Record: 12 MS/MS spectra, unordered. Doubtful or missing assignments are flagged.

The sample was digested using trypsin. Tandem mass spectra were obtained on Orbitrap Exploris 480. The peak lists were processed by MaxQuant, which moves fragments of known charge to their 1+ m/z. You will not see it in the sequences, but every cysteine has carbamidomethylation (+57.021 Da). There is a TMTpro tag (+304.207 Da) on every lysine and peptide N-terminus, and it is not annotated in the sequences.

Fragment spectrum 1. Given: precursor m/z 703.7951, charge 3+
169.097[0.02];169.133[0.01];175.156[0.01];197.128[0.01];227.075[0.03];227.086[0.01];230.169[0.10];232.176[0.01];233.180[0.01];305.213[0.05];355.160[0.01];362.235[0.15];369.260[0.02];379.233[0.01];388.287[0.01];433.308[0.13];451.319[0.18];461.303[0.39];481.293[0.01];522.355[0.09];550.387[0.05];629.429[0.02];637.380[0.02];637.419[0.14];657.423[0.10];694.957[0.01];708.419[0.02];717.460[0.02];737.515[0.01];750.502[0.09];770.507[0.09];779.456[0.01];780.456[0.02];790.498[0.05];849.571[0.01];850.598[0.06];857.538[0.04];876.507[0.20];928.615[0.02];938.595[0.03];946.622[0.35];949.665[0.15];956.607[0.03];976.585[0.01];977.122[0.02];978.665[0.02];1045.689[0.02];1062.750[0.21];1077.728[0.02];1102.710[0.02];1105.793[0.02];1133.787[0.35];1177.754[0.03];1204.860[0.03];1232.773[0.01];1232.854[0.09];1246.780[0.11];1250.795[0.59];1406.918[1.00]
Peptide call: KLVLAVPAADAK via the M+1 peak
P(correct): 99%
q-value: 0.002
Fragment matches:
451.319 y1
522.355 y2
637.380 y3
708.419 y4
779.456 y5
876.507 y6
737.515 b1
369.260 b1²⁺
850.598 b2
949.665 b3
1062.750 b4
1133.787 b5
1232.854 b6
433.308 y1-H2O
1105.793 a5
1204.860 a6
355.160 int(PAAD)
305.213 tag ion
780.456 y5 M+1

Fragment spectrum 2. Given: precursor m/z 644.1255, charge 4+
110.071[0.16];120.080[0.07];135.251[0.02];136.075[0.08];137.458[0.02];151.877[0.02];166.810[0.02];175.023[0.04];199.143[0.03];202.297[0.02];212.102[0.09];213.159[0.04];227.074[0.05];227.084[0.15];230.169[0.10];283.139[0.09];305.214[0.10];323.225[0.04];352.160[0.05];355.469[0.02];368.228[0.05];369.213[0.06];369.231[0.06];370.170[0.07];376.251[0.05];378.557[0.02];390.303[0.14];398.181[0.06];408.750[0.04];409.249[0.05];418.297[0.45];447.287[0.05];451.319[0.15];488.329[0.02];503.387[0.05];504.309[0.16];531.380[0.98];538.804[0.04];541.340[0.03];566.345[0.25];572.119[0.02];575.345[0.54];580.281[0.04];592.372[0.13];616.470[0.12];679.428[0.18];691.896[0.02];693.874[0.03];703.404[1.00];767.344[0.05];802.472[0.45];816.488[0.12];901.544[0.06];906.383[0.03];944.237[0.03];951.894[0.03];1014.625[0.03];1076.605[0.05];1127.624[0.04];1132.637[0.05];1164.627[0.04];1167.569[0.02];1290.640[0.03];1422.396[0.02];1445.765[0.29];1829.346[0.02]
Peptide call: AAGAQVVLIPNASPYHLDK via the M+1 peak
P(correct): 99%
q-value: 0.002
Fragment matches:
451.319 y1
566.345 y2
679.428 y3
816.488 y4
408.750 y4²⁺
1076.605 y6
538.804 y6²⁺
1445.765 y10
376.251 b1
447.287 b2
504.309 b3
575.345 b4
703.404 b5
802.472 b6
901.544 b7
1014.625 b8
199.143 int(VV)
212.102 int(PN)
213.159 int(VL)
283.139 int(PNA)
370.170 int(PNAS)
398.181 int(PYH)
110.071 imm(H)
136.075 imm(Y)
305.214 tag ion
409.249 y4²⁺ M+1

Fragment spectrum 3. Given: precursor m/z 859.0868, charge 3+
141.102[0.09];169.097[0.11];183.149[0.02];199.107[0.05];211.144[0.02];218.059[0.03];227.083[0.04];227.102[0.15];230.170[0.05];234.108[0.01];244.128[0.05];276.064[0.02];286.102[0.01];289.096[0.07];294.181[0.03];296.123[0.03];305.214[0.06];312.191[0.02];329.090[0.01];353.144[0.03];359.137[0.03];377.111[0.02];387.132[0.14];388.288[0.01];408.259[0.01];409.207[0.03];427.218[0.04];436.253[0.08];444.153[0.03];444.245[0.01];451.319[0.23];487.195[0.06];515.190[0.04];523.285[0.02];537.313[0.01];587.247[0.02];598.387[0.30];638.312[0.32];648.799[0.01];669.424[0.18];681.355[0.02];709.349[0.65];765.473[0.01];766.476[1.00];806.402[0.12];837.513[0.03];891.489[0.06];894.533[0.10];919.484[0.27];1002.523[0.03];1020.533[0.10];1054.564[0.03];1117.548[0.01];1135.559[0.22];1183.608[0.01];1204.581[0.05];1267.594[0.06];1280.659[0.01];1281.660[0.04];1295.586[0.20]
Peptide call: MSDAPLTDCPACN[+0.9840]APAFK
P(correct): 90%
Fragment matches:
451.319 y1
598.387 y2
669.424 y3
766.476 y4
837.513 y5
1183.608 y8
1280.659 y9
436.253 b1
523.285 b2
638.312 b3
709.349 b4
806.402 b5
919.484 b6
1020.533 b7
1135.559 b8
1295.586 b9
1002.523 b7-H2O
1117.548 b8-H2O
408.259 a1
681.355 a4
891.489 a6
1267.594 a9
141.102 int(AP-CO)
169.097 int(AP)
183.149 int(PL-CO)
211.144 int(PL)
276.064 int(DC)
294.181 int(PLT-H2O)
312.191 int(PLT)
377.111 int(TDC)
427.218 int(PLTD)
444.153 int(DCPA)
515.190 int(PACN[+0.9840]A)
587.247 int(PLTDC)
305.214 tag ion

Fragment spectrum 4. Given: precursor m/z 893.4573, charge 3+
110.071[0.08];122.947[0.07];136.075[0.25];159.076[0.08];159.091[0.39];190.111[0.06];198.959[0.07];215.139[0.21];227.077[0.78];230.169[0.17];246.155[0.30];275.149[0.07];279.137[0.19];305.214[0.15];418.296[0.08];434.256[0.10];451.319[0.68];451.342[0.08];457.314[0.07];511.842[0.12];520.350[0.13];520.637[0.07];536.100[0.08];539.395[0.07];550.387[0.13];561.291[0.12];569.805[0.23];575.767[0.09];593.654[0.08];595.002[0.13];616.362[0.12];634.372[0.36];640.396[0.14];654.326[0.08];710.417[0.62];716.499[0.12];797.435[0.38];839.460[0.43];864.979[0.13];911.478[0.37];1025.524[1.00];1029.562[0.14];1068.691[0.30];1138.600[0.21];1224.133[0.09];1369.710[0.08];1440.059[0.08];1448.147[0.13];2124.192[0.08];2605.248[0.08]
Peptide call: ELSYNNIADADAAWECVK via the M+1 peak
P(correct): 99%
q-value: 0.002
Fragment matches:
451.319 y1
550.387 y2
710.417 y3
839.460 y4
434.256 b1
634.372 b3
797.435 b4
911.478 b5
1025.524 b6
1138.600 b7
616.362 b3-H2O
136.075 imm(Y)
159.091 imm(W)
305.214 tag ion

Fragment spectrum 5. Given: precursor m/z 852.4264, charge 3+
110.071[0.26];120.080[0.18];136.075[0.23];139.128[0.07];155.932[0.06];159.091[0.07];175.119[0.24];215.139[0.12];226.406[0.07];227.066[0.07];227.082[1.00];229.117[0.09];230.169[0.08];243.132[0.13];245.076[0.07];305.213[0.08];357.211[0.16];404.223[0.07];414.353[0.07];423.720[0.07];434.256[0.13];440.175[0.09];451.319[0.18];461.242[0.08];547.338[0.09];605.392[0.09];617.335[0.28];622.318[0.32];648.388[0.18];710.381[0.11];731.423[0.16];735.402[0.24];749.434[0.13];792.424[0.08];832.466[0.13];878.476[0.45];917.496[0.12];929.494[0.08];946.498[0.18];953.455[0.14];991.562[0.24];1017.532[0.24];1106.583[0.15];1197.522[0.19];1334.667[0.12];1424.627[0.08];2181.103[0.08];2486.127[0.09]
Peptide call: MADLGCDEIDIADTIGVGTAGR via the M+1 peak
P(correct): 90%
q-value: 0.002
Fragment matches:
175.119 y1
404.223 y4
461.242 y5
617.335 y7
946.498 y10
1017.532 y11
622.318 b3
735.402 b4
792.424 b5
1424.627 b10
305.213 tag ion

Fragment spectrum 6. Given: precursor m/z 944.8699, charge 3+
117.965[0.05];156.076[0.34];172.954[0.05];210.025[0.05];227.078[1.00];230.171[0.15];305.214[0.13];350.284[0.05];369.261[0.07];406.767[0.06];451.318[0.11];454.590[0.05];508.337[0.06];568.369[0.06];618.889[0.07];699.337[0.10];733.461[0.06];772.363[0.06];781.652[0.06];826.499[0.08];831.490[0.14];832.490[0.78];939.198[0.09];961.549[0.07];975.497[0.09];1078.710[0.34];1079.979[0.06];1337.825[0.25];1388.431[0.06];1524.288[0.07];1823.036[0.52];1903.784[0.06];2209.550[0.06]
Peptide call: KIIDGTTIAEGDVVLGLASSGAH
P(correct): 90%
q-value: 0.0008
Fragment matches:
156.076 y1
699.337 y8
369.261 b1²⁺
1078.710 b4
568.369 b5²⁺
618.889 b6²⁺
1337.825 b7
1823.036 b12
961.549 b13²⁺
939.198 prec-NH3³⁺
305.214 tag ion

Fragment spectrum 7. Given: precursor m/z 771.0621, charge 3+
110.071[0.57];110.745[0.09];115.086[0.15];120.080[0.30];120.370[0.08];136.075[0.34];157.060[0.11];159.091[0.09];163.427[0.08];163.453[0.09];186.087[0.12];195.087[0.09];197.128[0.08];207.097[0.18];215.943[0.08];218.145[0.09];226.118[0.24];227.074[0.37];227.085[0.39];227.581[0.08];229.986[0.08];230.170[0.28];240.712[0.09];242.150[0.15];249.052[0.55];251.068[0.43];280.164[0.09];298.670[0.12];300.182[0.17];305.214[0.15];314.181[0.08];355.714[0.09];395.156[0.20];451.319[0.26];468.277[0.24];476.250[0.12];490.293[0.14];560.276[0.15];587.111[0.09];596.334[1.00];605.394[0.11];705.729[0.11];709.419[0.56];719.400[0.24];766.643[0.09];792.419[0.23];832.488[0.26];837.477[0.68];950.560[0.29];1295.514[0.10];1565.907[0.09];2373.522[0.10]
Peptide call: YQLQISDSDGANPQVALTS
P(correct): 90%
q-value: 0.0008
Fragment matches:
207.097 y2
468.277 b1
596.334 b2
709.419 b3
837.477 b4
950.560 b5
136.075 imm(Y)
305.214 tag ion

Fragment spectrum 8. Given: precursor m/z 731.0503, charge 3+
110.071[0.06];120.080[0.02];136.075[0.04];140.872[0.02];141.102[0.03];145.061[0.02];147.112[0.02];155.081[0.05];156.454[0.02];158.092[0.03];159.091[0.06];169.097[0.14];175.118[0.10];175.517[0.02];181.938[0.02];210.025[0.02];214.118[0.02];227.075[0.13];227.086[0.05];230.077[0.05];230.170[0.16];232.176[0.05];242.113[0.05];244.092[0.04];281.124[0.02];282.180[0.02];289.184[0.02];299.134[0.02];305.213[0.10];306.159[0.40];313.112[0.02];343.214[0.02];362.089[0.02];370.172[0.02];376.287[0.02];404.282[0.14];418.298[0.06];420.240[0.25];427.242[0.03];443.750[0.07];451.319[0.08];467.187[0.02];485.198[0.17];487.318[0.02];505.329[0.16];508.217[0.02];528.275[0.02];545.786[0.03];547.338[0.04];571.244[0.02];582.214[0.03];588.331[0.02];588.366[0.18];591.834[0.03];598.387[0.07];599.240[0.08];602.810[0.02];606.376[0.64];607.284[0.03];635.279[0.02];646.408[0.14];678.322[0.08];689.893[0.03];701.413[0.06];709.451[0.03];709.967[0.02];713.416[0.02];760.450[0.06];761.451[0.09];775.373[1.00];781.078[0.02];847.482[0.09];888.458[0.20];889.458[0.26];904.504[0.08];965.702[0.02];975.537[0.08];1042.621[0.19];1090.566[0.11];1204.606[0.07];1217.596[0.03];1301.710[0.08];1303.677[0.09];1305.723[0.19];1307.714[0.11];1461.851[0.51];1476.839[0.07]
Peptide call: VTTP[+15.9949]GAGADNVLPAVSDMR
P(correct): 70%
Fragment matches:
175.118 y1
306.159 y2
508.217 y4
607.284 y5
678.322 y6
775.373 y7
888.458 y8
404.282 b1
505.329 b2
606.376 b3
847.482 b6
904.504 b7
975.537 b8
1090.566 b9
1204.606 b10
1303.677 b11
158.092 y1-NH3
487.318 b2-H2O
588.366 b3-H2O
701.413 b4-H2O
376.287 a1
141.102 int(PA-CO)
169.097 int(PA)
214.118 int(NV)
230.077 int(DN)
242.113 int(P[+15.9949]GA)
244.092 int(GAD)
282.180 int(LPA)
299.134 int(P[+15.9949]GAG)
370.172 int(P[+15.9949]GAGA)
485.198 int(P[+15.9949]GAGAD)
305.213 tag ion

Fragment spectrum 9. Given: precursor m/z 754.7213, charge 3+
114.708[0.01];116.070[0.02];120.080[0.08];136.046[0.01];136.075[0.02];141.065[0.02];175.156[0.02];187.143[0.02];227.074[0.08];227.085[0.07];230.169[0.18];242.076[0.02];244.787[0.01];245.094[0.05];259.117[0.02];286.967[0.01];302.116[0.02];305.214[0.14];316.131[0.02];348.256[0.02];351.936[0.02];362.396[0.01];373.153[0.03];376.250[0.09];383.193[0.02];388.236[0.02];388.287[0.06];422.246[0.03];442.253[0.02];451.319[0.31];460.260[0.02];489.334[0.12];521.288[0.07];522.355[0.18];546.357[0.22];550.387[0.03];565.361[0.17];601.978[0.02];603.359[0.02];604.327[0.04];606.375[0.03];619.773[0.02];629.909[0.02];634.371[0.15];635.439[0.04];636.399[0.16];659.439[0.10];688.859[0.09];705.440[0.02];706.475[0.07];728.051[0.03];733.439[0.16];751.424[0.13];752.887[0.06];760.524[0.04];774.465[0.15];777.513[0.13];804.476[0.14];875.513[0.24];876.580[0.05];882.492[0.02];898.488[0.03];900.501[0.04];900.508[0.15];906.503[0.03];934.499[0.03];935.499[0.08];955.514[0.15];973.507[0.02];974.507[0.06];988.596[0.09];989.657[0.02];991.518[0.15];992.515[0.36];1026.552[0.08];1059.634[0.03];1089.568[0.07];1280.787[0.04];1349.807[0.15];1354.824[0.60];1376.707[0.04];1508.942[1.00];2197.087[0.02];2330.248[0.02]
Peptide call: ALGLDCGPM[+15.9949]AGFDANK via the M+1 peak
P(correct): 85%
Competing matches: ALGLDCGP[+15.9949]MAGFDANK via the M+1 peak (10%)
Localization is not certain.
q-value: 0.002
Fragment matches for the leading candidate:
451.319 y1
565.361 y2
636.399 y3
751.424 y4
898.488 y5
955.514 y6
1026.552 y7
376.250 b1
489.334 b2
546.357 b3
659.439 b4
774.465 b5
934.499 b6
991.518 b7
973.507 b7-H2O
348.256 a1
906.503 a6
302.116 int(GPM[+15.9949])
316.131 int(PM[+15.9949]A)
373.153 int(GPM[+15.9949]A)
120.080 imm(F)
305.214 tag ion
935.499 b6 M+1
974.507 b7-H2O M+1
992.515 b7 M+1

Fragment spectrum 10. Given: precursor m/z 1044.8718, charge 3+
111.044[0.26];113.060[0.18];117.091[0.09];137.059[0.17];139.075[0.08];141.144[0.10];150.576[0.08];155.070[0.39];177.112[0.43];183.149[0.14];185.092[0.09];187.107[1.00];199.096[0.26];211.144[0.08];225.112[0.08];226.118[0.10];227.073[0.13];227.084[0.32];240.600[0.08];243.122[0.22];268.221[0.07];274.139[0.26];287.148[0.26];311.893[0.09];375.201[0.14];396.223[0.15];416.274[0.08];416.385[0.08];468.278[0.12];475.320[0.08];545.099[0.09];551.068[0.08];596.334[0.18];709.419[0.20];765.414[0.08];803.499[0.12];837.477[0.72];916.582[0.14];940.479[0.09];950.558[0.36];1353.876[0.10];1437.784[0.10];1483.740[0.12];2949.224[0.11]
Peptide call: YQLQISDSDGANPQVALTSNEPIISPA
P(correct): 90%
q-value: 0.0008
Fragment matches:
187.107 y2
274.139 y3
468.278 b1
596.334 b2
709.419 b3
837.477 b4
950.558 b5
396.223 int(PQVA)

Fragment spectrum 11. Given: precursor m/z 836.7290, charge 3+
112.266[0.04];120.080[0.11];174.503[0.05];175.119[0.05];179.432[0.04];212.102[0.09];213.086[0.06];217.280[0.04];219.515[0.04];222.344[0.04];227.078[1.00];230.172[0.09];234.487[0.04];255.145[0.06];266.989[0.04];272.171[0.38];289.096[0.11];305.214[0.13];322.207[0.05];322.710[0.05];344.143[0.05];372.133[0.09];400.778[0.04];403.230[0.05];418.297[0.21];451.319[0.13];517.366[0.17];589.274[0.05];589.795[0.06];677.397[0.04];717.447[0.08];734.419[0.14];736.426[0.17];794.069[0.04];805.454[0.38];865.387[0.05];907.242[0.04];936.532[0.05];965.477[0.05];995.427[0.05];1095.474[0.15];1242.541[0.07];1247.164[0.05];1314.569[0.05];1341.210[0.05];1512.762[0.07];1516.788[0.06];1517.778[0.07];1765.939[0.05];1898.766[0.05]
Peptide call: LVCGACQTAFTEFEGMEPR via the M+1 peak
P(correct): 99%
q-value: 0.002
Fragment matches:
175.119 y1
272.171 y2
589.274 y5
865.387 y7
1095.474 y9
1242.541 y10
418.297 b1
517.366 b2
677.397 b3
734.419 b4
805.454 b5
965.477 b6
255.145 y2-NH3
289.096 int(CGA)
120.080 imm(F)
305.214 tag ion

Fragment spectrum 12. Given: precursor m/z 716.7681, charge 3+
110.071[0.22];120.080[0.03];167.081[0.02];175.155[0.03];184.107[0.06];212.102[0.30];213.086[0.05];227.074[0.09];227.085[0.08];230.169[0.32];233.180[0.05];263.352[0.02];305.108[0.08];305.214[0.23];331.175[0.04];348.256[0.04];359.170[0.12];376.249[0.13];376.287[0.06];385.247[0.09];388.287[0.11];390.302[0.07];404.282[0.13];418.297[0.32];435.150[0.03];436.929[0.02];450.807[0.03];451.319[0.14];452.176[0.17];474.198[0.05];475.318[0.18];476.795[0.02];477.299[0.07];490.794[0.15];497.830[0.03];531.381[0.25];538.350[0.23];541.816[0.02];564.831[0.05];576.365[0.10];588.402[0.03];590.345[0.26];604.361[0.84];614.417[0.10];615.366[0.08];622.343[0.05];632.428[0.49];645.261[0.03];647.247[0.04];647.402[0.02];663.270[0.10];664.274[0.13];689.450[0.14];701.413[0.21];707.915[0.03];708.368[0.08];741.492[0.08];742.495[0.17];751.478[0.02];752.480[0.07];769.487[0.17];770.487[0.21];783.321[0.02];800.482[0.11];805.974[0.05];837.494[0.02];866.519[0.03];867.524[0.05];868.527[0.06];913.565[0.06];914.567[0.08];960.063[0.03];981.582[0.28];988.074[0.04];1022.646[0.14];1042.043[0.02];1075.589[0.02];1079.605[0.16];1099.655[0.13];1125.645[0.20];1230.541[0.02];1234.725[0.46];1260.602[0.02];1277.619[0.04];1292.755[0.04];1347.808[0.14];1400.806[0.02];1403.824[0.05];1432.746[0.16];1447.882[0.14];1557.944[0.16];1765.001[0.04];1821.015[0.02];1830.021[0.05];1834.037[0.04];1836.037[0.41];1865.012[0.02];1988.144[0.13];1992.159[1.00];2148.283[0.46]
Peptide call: AVDKPDIVYSK via the M+1 peak
P(correct): 99%
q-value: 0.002
Fragment matches:
451.319 y1
538.350 y2
701.413 y3
800.482 y4
913.565 y5
1125.645 y7
1557.944 y8
376.249 b1
475.318 b2
590.345 b3
1022.646 b4
1234.725 b6
1347.808 b7
348.256 a1
647.402 int(VDK)
305.214 tag ion
914.567 y5 M+1